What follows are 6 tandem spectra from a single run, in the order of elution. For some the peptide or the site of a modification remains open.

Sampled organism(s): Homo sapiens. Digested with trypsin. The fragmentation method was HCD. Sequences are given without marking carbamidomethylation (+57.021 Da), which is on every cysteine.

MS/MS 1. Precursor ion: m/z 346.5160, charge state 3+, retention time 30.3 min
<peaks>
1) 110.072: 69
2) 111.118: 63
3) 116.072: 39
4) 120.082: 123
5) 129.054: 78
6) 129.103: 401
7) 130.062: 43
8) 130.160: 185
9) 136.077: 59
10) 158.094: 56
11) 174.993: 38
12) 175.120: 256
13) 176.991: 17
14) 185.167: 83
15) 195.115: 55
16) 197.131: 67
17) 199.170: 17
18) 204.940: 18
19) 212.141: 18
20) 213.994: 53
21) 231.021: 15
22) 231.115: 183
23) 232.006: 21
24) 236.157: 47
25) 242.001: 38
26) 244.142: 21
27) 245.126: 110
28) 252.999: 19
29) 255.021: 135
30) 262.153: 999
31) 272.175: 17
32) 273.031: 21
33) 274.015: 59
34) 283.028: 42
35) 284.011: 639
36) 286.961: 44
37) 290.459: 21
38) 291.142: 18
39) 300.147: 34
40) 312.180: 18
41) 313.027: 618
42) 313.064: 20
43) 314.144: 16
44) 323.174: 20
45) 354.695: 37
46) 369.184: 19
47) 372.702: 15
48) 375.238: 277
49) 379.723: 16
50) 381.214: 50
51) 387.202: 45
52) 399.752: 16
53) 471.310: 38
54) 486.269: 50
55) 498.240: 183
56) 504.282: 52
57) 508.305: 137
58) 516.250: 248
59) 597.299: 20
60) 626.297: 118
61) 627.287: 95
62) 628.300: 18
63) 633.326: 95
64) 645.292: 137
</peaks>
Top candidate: EFKEEISR, probability 99%
Precursor mass error: +7.0 ppm; Observed mass: 1036.526 Da; Residues whose order the peaks leave open: E1-F2
Ion assignments:
120.082,imm F
158.094,y1-NH3+
175.120,y1+
244.142,y2-H2O+
245.126,y2-NH3+
262.153,y2+
372.702,y6-NH3++
375.238,y3+
381.214,y6++
387.202,b3-H2O+
486.269,y4-H2O+
504.282,y4+
516.250,b4-H2O+
633.326,y5+
645.292,b5-H2O+

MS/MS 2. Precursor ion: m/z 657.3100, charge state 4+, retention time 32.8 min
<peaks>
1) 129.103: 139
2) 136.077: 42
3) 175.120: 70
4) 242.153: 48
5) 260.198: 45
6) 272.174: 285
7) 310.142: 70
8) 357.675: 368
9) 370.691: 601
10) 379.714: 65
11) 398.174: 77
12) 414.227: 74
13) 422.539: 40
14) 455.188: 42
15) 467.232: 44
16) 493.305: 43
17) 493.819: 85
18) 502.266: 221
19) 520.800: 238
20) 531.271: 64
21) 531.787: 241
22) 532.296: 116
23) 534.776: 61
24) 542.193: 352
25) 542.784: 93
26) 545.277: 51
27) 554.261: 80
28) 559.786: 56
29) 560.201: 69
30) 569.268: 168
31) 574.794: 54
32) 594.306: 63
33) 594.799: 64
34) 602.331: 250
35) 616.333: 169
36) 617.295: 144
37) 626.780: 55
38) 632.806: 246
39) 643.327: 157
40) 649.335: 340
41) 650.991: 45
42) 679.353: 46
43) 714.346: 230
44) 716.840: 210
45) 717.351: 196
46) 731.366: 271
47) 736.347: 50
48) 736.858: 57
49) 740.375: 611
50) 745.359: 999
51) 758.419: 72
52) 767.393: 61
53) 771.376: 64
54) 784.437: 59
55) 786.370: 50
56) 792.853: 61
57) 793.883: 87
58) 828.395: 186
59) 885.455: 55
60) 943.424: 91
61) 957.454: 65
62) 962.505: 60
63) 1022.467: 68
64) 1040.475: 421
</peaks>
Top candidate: SLEHSEGPVGRDPAGPPDGGPDTEPR, probability 99%
Precursor mass error: +2.0 ppm; Observed mass: 2625.211 Da; Residues whose order the peaks leave open: S1-H4, E6-D12, P13-A14, T23-E24
Ion assignments:
175.120,y1+
272.174,y2+
310.142,internal PPD
357.675,y6++
467.232,b4+
502.266,y4+
554.261,b5+
569.268,y11++
617.295,y5+
632.806,b12++
714.346,y6+
716.840,b14++
736.347,b15-H2O++
736.858,b15-NH3++
745.359,b15++
771.376,y7+
793.883,b16++
828.395,y8+
943.424,y9+
1022.467,y10-H2O+
1040.475,y10+

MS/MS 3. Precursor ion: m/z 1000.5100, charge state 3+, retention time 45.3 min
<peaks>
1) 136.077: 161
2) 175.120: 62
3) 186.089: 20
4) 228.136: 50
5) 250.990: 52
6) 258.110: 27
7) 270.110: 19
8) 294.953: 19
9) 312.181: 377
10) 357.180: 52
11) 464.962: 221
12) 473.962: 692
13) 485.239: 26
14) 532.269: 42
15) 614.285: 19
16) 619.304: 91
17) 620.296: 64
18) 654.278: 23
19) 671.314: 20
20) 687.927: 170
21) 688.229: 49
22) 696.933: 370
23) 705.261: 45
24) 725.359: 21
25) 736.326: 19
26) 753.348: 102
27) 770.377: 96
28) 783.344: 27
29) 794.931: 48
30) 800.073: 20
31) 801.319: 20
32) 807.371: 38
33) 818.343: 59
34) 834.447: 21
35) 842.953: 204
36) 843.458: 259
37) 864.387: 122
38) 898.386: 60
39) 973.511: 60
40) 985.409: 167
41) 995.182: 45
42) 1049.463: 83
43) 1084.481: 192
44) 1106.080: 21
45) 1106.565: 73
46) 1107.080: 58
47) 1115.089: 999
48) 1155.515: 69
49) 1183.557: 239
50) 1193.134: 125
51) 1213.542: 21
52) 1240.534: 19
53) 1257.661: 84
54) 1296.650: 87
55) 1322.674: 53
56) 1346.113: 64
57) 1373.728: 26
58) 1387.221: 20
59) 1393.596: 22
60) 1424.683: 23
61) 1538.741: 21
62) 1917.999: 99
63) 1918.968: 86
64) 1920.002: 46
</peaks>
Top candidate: LNEQEGVPSVFNPPPSRPLQVNTADHR selected as M+1, probability 90%
Observed mass: 2998.508 Da (M+1 peak); Residues whose order the peaks leave open: L1-N2, G6-V7, P8-N12, P13-D25
Ion assignments:
175.120,y1+
228.136,b2+
312.181,y2+
357.180,b3+
485.239,b4+
614.285,b5+
654.278,b6-NH3+
753.348,b7-NH3+
770.377,b7+
834.447,y15-NH3++
842.953,y15++
843.458,y15++ M+1
1106.080,y20-H2O++
1115.089,y20++
1193.134,y22++
1257.661,y23++

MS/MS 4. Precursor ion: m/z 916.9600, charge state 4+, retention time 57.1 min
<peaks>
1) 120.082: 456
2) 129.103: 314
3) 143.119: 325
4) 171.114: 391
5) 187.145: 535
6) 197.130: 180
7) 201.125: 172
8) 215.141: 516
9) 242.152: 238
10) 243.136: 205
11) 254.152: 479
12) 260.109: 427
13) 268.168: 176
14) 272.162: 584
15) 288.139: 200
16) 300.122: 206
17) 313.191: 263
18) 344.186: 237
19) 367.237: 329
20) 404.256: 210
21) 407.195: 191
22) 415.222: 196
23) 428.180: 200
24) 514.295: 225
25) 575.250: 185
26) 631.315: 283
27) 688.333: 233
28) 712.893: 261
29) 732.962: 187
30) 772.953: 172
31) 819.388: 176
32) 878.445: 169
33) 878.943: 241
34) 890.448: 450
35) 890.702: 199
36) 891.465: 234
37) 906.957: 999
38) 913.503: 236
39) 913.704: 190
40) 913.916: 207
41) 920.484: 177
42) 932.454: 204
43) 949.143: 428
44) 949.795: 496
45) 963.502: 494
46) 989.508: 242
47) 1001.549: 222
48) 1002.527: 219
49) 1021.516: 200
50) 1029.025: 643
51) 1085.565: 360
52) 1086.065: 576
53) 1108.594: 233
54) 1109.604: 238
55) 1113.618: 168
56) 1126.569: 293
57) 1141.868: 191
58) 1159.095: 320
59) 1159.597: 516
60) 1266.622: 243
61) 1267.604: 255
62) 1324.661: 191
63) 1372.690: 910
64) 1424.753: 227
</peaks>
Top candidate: AVTLEASFTPDSQFIMIGSEDGKIHVWNGESGIK selected as M+1, probability 85%
Observed mass: 3663.811 Da (M+1 peak); Residues whose order the peaks leave open: A1-V2, L4-E5, A6-F8, P10-Q13, S19-D21, G22-I24, W27-E30, S31-K34
Ion assignments:
120.082,imm F
129.103,y1-H2O+
143.119,a2+
171.114,b2+
187.145,internal TL-CO
197.130,internal TL-H2O
201.125,internal VT
215.141,internal TL
243.136,internal LE
254.152,b3-H2O+
272.162,b3+
300.122,internal PDS
344.186,internal TLE
367.237,b4-H2O+
404.256,y4+
407.195,internal ASFT
415.222,internal TLEA
428.180,internal PDSQ
514.295,b5+
575.250,internal PDSQF
688.333,internal PDSQFI
712.893,y13++
878.445,y16++
878.943,y16++ M+1
890.448,y8+
906.957,y17++
920.484,b9+
949.143,y26+++
963.502,y18++
989.508,y9+
1029.025,y19++
1085.565,y20++
1086.065,y20++ M+1
1126.569,y10+
1159.095,y21++
1159.597,y21++ M+1
1372.690,y25++

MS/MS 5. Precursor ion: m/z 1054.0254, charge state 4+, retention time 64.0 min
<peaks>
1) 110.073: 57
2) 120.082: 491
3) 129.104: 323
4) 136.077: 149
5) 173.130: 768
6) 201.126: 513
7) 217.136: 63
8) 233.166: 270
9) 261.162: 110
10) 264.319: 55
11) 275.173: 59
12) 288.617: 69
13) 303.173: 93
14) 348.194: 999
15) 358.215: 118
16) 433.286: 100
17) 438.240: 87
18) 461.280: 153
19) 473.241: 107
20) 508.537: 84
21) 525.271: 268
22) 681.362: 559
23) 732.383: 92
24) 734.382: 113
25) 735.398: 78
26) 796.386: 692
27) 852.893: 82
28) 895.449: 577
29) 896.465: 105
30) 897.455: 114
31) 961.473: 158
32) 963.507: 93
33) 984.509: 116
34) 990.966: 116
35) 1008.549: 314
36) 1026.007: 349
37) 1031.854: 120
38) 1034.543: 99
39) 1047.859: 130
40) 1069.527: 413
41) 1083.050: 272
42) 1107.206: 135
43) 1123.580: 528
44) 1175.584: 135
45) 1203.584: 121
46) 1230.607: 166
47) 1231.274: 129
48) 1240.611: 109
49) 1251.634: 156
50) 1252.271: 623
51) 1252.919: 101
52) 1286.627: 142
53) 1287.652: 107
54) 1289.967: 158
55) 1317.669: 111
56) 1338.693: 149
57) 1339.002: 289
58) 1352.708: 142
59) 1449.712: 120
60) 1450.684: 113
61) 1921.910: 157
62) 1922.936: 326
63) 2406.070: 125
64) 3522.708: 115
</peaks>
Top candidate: SIFIFDEM(ox)DKMHAGLIDAIKPFLDYYDLVDGVSYQK, probability 50%; alternatively SIFIFDEMDKM(ox)HAGLIDAIKPFLDYYDLVDGVSYQK, probability 40%
Observed mass: 4212.072 Da
Ion assignments under the best match:
110.073,imm H
120.082,imm F
129.104,y1-H2O+
136.077,imm Y
173.130,a2+
201.126,b2+
233.166,internal IF-CO
261.162,internal IF
275.173,y2+
348.194,b3+
358.215,internal PFL
433.286,a4+
438.240,y3+
461.280,b4+
473.241,internal PFLD
525.271,y4+
681.362,y6+
796.386,y7+
895.449,y8+
961.473,y16++
1008.549,y9+
1026.007,b18++
1123.580,y10+
1251.634,y32+++
1286.627,y11+
1449.712,y12+
1921.910,y16+

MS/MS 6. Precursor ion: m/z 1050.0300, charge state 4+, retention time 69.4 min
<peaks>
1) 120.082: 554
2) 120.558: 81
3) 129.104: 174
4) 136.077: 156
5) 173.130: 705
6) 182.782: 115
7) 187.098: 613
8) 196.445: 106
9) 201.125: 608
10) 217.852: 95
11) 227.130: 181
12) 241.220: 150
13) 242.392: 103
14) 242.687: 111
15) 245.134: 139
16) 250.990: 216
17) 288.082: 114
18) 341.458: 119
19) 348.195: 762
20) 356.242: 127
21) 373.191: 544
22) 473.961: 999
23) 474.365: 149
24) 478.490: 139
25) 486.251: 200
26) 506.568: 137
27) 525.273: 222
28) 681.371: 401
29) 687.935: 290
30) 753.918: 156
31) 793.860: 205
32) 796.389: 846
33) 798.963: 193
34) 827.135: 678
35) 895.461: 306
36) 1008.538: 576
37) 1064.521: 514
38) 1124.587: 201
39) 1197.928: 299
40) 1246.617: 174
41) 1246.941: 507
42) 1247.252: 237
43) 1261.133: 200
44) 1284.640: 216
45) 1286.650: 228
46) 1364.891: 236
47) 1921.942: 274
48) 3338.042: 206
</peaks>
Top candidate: SIFIFDEMDKMHAGLIDAIKPFLDYYDLVDGVSYQK, probability 60%
Observed mass: 4196.091 Da
Ion assignments:
120.082,imm F
129.104,y1-H2O+
136.077,imm Y
173.130,a2+
201.125,b2+
348.195,b3+
525.273,y4+
681.371,y6+
796.389,y7+
895.461,y8+
1008.538,y9+
1286.650,y11+
1921.942,y16+